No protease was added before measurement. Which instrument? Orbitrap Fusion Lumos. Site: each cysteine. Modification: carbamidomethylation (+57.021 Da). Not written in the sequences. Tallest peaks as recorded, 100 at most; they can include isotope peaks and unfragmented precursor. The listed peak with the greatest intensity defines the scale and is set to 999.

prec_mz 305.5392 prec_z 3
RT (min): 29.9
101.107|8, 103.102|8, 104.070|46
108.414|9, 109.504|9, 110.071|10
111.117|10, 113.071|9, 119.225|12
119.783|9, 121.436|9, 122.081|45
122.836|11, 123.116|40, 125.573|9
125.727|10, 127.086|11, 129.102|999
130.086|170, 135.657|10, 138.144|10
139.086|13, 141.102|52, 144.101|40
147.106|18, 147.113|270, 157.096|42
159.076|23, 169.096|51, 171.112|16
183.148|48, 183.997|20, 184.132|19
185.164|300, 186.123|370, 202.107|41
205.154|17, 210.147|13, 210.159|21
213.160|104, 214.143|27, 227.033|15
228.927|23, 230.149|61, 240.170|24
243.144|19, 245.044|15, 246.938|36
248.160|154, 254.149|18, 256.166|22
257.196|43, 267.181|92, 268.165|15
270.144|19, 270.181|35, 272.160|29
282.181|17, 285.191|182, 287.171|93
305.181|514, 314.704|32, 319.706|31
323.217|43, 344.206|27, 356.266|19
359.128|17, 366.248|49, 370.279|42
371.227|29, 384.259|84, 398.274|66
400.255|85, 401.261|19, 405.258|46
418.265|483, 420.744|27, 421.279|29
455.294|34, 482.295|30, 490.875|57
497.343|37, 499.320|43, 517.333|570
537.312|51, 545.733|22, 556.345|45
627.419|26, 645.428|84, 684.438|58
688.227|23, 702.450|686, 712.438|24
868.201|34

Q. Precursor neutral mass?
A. Applying (m/z − 1.00728) × 3 yields 913.596 Da.

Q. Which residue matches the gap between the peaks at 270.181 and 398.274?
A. Peak-to-peak difference 128.093; matches lysine (K), residue mass 128.095.

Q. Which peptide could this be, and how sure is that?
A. IVGKVIGTK (almost certain)

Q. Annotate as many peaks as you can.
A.
| m/z | ion |
|---|---|
| 129.102 | y1-H2O |
| 702.450 | y7 |
| 517.333 | y5 |
| 418.265 | y4 |
| 186.123 | internal GK |
| 185.164 | a2 |
| 147.113 | y1 |
| 285.191 | internal VGK |
| 130.086 | y1-NH3 |
| 248.160 | y2 |
| 213.160 | b2 |
| 287.171 | y3-H2O |
| 400.255 | y4-H2O |
| 384.259 | internal VGKV |
| 645.428 | y6 |
| 398.274 | b4 |
| 230.149 | y2-H2O |
| 684.438 | y7-H2O |
| 499.320 | y5-H2O |
| 323.217 | y6++ |
| 370.279 | a4 |
| 157.096 | internal VG |
| 497.343 | b5 |
| 270.181 | b3 |
| 314.704 | y6-NH3++ |
| 272.160 | internal IGT |
| 371.227 | internal VIGT |
| 627.419 | y6-H2O |
| 240.170 | b5-H2O++ |
| 159.076 | internal GT |
| 401.261 | y4-H2O 13C |
| 254.149 | internal IGT-H2O |
| 171.112 | internal IG |
| 101.107 | K immonium |